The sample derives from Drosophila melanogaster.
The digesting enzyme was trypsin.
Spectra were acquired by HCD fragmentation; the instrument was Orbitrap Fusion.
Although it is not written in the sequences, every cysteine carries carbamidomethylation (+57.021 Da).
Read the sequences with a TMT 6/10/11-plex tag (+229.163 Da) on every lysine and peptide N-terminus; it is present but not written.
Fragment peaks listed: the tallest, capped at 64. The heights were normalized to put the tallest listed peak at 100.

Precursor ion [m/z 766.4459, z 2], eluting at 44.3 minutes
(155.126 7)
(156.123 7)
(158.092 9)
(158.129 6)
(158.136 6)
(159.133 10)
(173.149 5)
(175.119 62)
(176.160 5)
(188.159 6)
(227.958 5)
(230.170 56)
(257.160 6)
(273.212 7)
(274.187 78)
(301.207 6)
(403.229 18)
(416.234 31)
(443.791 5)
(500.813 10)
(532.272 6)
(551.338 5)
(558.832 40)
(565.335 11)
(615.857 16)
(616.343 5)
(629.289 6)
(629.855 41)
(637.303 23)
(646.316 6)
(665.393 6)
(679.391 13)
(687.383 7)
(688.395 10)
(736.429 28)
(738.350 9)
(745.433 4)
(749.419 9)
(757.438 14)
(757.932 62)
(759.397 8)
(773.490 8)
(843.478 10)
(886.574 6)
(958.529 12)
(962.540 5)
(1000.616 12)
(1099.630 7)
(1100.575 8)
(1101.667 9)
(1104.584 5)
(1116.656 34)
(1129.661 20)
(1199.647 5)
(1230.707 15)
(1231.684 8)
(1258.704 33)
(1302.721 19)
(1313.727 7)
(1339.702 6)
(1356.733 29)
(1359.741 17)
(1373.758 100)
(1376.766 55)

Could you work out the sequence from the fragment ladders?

With m/z 766.4459 and charge 2+, the precursor has a neutral mass of 1530.877 Da.

y series, reading in from the C-terminus, initial value water plus a proton (19.018):
y1 175.119: +156.101 = R
y2 274.187: +99.068 = V
y3 403.229: +129.042 = E
y4 532.272: +129.043 = E
y5 646.316: +114.044 = N
y6 759.397: +113.081 = L/I
y7 1116.656: +357.259 = K(+229.16)
y8 1231.684: +115.028 = D
Delta (MH+ - last y): 300.20 = A with the terminal +229.16

b ions in order from the N-terminus, measured from a proton (1.007):
b1 301.207: +300.200 = A with the terminal +229.16
b2 416.234: +115.027 = D
b3 773.490: +357.256 = K(+229.16)
b4 886.574: +113.084 = L/I
b5 1000.616: +114.042 = N
b6 1129.661: +129.045 = E
b7 1258.704: +129.043 = E
The whole peptide (MH+ - H2O) lies 255.17 above the last b ion, matching a mass that would fit R + V

Matched peptide: ADKLNEEVR. Calculated mass: 1530.877 Da. The ladders do not distinguish L from I.

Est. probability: 99%
Identified fragments:
* 158.092 = y1-NH3+
* 175.119 = y1+
* 230.170 = whole tag
* 257.160 = y2-NH3+
* 273.212 = a1+
* 274.187 = y2+
* 301.207 = b1+
* 403.229 = y3+
* 416.234 = b2+
* 443.791 = b4++
* 500.813 = b5++
* 532.272 = y4+
* 558.832 = y7++
* 565.335 = b6++
* 616.343 = y8++
* 629.289 = y5-NH3+
* 629.855 = b7++
* 646.316 = y5+
* 679.391 = b8++
* 757.438 = parent-H2O++
* 757.932 = parent-NH3++
* 759.397 = y6+
* 773.490 = b3+
* 886.574 = b4+
* 1000.616 = b5+
* 1099.630 = y7-NH3+
* 1101.667 = a6+
* 1116.656 = y7+
* 1129.661 = b6+
* 1230.707 = a7+
* 1231.684 = y8+
* 1258.704 = b7+